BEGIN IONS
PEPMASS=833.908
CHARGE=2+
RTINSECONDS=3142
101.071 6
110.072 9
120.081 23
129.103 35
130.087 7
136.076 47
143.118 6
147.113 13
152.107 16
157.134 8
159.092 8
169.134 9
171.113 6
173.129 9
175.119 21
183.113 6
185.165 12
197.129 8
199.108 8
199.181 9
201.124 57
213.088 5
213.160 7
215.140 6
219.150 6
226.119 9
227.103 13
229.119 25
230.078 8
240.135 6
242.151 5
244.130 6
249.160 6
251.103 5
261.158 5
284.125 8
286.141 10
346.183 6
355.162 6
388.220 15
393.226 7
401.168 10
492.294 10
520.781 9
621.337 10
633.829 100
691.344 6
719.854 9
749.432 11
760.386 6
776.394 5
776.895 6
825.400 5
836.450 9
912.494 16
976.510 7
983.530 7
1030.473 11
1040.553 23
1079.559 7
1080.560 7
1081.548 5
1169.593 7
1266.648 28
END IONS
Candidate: DLGDPEGAYKEVFAR
How sure: 99%
PTMs: none
Elemental formula: C74H111N19O25
Calculated monoisotopic mass: 1665.7999 Da
Explained intensity: 63%
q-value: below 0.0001
Neutral mass: 1665.801 Da
Stretches of unproven order: F13-A14
Peak identities: y1 175.119, y3 393.226, y4 492.294, y5 621.337, y6 749.432, y7 912.494, y8 983.530, y9 1040.553, y9^2+ 520.781, y10 1169.593, y11 1266.648, y11^2+ 633.829, y12^2+ 691.344, y13^2+ 719.854, y14^2+ 776.394, b2 229.119, b3 286.141, b4 401.168, a2 201.124, precursor-NH3^2+ 825.400, internal-LG-CO 143.118, internal-LG 171.113, internal-PE-CO 199.108, internal-DP 213.088, internal-PE 227.103, internal-PEG 284.125, internal-PEGA 355.162, F immonium 120.081, Y immonium 136.076, y14^2+ 13C 776.895

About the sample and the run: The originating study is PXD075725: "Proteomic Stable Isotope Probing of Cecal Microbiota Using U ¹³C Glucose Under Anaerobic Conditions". Recorded for this sample: organism: mouse cecal microbiota; treatment: 100% U-13C glucose labelling; medium: deoxygenated M9 medium with 0.3 g/L sodium thioglycolate; setting: anaerobic incubation. Protein digestion was performed with trypsin. Acquisition details: instrument Orbitrap Fusion Lumos, fragmentation HCD.